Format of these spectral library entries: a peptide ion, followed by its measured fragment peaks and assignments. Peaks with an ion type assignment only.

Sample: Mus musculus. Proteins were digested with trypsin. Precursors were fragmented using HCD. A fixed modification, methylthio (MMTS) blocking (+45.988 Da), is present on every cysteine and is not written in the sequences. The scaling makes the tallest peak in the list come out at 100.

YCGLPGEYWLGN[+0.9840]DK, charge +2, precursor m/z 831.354
147.1127   7 (y1+)
262.1394   17 (y2+)
284.1235   13 (PGE internal)
285.0726   31 (a2+)
313.0677   29 (b2+)
370.0889   100 (b3+)
377.1672   5 (y3+)
434.1884   17 (y4+)
447.1868   12 (PGEY internal)
547.2722   17 (y5+)
590.2709   13 (y10++)
590.7707   14 (y10++ 13C)
633.2680   13 (PGEYW internal)
733.3525   13 (y6+)
746.3511   17 (PGEYWL internal)
896.4136   10 (y7+)
1082.4757   11 (y9+)
1161.5173   6 (y10-H2O+)
1162.5249   7 (y10-H2O+ 13C)
1179.5308   98 (y10+)
1349.6360   9 (y12+)
Match confidence: 99%

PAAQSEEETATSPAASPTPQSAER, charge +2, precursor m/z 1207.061
169.0968   5 (b2+)
175.1186   17 (y1+)
240.1342   17 (b3+)
287.1346   5 (y2-NH3+)
368.1925   36 (b4+)
455.2232   4 (b5+)
584.2676   8 (b6+)
687.3419   41 (y6+)
695.2955   4 (b7-H2O+)
713.3144   5 (b7+)
842.3506   20 (b8+)
885.4448   39 (y8+)
943.3990   8 (b9+)
972.4726   39 (y9+)
1014.4377   7 (b10+)
1043.5210   11 (y10+)
1115.4944   5 (b11+)
1194.5763   5 (y12-NH3+)
1211.6003   100 (y12+)
1298.6283   46 (y13+)
1399.6768   47 (y14+)
1470.7065   37 (y15+)
1571.7723   23 (y16+)
1700.8104   14 (y17+)
1829.8473   8 (y18+)
1958.8999   6 (y19+)
Match confidence: 99%

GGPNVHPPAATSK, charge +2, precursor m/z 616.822
147.1131   35 (y1+)
212.1024   8 (b3+)
234.1446   9 (y2+)
408.1856   20 (b5-NH3+)
425.2122   8 (b5+)
534.2772   10 (a6+)
559.8007   11 (y11++)
562.2745   39 (b6+)
574.3202   11 (y6+)
607.8165   22 (parent-H2O++)
671.3718   100 (y7+)
790.4205   7 (y8-H2O+)
808.4311   26 (y8+)
999.5019   12 (b11+)
Match confidence: 99%